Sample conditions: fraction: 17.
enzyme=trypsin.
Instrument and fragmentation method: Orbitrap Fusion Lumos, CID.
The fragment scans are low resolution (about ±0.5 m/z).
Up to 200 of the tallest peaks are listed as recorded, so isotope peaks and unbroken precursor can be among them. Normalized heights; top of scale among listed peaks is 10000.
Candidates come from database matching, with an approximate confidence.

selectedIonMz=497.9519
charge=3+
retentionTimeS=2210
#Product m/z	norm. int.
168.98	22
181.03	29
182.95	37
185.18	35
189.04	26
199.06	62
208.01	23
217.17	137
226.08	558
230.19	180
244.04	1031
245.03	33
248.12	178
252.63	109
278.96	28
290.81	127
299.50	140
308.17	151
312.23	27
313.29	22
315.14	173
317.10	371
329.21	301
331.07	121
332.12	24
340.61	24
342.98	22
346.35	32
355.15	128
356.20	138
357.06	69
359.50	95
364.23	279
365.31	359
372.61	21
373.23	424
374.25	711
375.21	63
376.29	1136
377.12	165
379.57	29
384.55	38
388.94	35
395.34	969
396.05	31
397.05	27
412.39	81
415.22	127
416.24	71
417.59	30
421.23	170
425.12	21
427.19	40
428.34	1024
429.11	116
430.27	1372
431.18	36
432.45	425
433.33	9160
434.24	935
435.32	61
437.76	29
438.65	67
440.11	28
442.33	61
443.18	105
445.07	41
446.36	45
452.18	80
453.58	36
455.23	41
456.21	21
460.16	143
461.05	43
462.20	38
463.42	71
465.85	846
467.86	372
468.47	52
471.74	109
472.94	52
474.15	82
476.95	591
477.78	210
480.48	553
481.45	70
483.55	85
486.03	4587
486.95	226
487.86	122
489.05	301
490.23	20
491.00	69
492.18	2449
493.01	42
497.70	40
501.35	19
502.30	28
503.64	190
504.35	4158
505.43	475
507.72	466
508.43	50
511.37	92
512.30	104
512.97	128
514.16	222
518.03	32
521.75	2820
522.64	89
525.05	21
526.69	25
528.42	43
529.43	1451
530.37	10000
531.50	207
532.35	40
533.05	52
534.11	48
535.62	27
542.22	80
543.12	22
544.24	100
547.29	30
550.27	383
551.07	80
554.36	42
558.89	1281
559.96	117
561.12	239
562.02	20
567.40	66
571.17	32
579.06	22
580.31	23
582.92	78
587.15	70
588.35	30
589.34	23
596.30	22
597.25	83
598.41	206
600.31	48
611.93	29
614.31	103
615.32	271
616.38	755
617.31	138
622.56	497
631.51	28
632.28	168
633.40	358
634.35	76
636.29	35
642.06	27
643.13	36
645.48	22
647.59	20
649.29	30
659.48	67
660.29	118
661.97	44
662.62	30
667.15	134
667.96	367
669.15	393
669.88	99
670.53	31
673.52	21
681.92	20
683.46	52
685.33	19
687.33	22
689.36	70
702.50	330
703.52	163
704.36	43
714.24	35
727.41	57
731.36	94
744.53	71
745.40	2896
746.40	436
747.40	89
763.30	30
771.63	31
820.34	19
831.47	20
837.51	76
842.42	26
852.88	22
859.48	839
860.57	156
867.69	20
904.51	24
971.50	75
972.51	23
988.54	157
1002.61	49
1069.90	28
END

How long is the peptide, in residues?
It contains 10 residues.

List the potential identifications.
(+229.16)-VVTSENEAGK(+229.16)
Estimated confidence: 99%

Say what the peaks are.
b(1) at 329.21, b(5)-H2O++ at 364.23, b(5)++ at 373.23, y(5)++ at 374.25, y(1) at 376.29, y(1) M+1 at 377.12, b(2) at 428.34, y(2) at 433.33, y(2) M+1 at 434.24, b(7)-H2O++ at 486.03, prec-H2O+++ at 492.18, y(3) at 504.35, y(3) M+1 at 505.43, b(8)-H2O++ or b(8)-NH3++ at 521.75, b(3) at 529.43, b(8)++ at 530.37, b(9)++ at 558.89, b(4)-H2O at 598.41, y(4)-H2O at 615.32, y(4) at 633.40, y(4) M+1 at 634.35, b(5) at 745.40, b(5) M+1 at 746.40, b(6) at 859.48, b(6) M+1 at 860.57

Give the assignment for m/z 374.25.
m/z 374.25 is identified as y(5)++, representing the last 5 residues (NEAGK), charge 2+.